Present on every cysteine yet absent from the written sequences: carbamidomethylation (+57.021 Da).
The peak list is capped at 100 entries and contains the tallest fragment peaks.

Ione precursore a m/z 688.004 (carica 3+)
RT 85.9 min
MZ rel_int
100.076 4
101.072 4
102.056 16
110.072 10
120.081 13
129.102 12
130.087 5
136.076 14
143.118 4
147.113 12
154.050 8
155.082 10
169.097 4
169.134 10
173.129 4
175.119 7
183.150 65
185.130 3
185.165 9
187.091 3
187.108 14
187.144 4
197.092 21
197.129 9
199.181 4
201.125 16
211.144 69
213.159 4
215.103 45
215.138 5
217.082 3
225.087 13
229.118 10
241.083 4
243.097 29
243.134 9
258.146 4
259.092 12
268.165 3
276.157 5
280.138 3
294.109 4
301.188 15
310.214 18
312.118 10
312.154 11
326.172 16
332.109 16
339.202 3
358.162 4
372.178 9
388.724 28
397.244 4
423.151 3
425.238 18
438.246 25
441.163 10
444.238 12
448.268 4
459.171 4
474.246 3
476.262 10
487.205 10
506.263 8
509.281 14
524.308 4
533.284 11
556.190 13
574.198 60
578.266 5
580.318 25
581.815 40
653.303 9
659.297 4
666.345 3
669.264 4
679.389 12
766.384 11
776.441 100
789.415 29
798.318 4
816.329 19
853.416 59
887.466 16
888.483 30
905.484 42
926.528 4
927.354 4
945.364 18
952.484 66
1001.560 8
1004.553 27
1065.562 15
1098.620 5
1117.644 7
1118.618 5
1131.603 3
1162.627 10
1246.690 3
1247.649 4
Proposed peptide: (+26)-DTSEDIEELVEPVAAHGPK
Posterior probability: 85%
Mods: an acetaldehyde adduct on the N-terminus
Intensity explained: 57%
Cleavages seen: 14 of 18
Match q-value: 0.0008
From protein: 26S proteasome non-ATPase regulatory subunit 1 (PSMD1, Q99460)
Position in protein: 916-934
Taxon: Homo sapiens
Peak identities:
m/z 102.056: imm(E)
m/z 110.072: imm(H)
m/z 129.102: y1-H2O+
m/z 130.087: y1-NH3+
m/z 147.113: y1+
m/z 155.082: internal GP
m/z 169.134: internal PV-CO
m/z 185.165: internal LV-CO
m/z 197.129: internal PV
m/z 201.125: internal DI-CO
m/z 213.159: internal LV
m/z 215.103: a2+
m/z 215.138: internal IE-CO
m/z 217.082: internal SE
m/z 225.087: b2-H2O+
m/z 229.118: internal DI
m/z 241.083: internal EE-H2O
m/z 243.097: b2+
m/z 243.134: internal IE
m/z 259.092: internal EE
m/z 268.165: internal PVA
m/z 280.138: internal AAH
m/z 301.188: y3+
m/z 312.118: b3-H2O+
m/z 326.172: internal VEP
m/z 332.109: internal SED
m/z 339.202: internal PVAA
m/z 358.162: internal EDI
m/z 372.178: internal IEE
m/z 388.724: y8++
m/z 425.238: internal VEPV
m/z 438.246: y4+
m/z 441.163: b4-H2O+
m/z 444.238: y9-H2O++
m/z 459.171: b4+
m/z 476.262: internal PVAAH
m/z 487.205: internal EDIE
m/z 509.281: y5+
m/z 533.284: internal PVAAHG
m/z 556.190: b5-H2O+
m/z 574.198: b5+
m/z 580.318: y6+
m/z 679.389: y7+
m/z 776.441: y8+
m/z 798.318: b7-H2O+
m/z 816.329: b7+
m/z 887.466: y9-H2O+
m/z 905.484: y9+
m/z 927.354: b8-H2O+
m/z 945.364: b8+
m/z 1004.553: y10+
m/z 1117.644: y11+
m/z 1246.690: y12+

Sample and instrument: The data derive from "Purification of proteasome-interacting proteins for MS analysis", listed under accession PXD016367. The origin of the sample is Homo sapiens. Sample details: strain: HCT116; material: cells; genotype: PSMD6-EGFP-3xFLAG knock-in (homozygous); treatment: formaldehyde cross-linking 0.2%; extract: anti-FLAG pull-down, FLAG peptide elution. The protease here was trypsin. The instrument in this experiment was Q Exactive; ions were fragmented by HCD.